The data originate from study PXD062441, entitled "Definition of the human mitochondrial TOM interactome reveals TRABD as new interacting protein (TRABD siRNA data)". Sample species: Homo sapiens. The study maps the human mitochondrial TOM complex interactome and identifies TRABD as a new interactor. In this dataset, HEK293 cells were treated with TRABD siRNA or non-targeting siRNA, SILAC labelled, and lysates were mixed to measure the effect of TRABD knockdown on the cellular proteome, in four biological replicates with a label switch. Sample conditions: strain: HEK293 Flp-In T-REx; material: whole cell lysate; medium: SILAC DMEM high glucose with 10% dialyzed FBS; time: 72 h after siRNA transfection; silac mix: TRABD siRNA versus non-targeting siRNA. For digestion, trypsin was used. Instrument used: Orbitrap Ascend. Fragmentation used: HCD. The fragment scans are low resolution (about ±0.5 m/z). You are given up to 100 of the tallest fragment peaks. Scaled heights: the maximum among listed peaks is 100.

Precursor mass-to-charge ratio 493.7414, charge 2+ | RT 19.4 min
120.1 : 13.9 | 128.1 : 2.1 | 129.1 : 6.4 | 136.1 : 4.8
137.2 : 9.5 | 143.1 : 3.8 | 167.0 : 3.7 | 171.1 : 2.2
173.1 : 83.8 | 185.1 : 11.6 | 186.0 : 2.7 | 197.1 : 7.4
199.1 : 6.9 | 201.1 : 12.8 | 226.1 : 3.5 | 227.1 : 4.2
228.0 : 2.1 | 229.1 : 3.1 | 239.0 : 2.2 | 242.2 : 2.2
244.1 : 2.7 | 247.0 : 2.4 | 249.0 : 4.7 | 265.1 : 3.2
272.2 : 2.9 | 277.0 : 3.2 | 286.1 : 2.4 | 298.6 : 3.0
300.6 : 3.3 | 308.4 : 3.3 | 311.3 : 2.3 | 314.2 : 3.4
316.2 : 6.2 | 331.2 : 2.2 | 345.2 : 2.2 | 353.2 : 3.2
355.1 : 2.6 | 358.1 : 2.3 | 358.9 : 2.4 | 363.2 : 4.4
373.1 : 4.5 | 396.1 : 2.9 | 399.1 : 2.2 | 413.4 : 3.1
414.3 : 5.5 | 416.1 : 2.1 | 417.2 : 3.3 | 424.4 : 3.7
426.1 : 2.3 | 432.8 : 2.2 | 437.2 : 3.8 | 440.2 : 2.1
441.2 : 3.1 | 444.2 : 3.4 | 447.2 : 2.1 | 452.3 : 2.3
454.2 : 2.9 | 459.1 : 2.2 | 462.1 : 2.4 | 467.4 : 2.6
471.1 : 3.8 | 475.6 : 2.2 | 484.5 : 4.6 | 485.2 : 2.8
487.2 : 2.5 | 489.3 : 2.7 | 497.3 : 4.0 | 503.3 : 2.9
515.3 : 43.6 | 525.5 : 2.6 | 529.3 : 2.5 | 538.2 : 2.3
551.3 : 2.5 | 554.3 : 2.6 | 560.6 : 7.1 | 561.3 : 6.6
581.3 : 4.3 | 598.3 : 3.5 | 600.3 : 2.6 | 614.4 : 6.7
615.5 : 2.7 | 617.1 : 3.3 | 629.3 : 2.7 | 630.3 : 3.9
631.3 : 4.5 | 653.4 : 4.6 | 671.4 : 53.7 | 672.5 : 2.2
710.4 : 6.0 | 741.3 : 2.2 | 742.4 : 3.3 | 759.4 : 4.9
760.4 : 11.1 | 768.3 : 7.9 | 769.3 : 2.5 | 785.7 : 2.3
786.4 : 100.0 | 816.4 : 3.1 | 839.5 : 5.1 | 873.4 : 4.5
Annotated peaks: 185.1 [y1 +R(+10)], 414.3 [y3 +ND], 515.3 [y4 +T], 614.4 [y5 +V], 671.4 [y6 +G], 786.4 [y7 +D], 201.1 [b2 +SL], 316.2 [b3 +D], 373.1 [b4 +G], 497.3 [y4-H2O], 653.4 [y6-H2O], 173.1 [a2], 615.5 [y5 isotope], 672.5 [y6 isotope]
Interpretation: SLDGVTNDR(+10) (very strong)
Modified residues: a heavy SILAC label on R9
Calculated mass: 985.4704 Da
Error: -2.2 ppm
Cleavages seen: 6 of 8
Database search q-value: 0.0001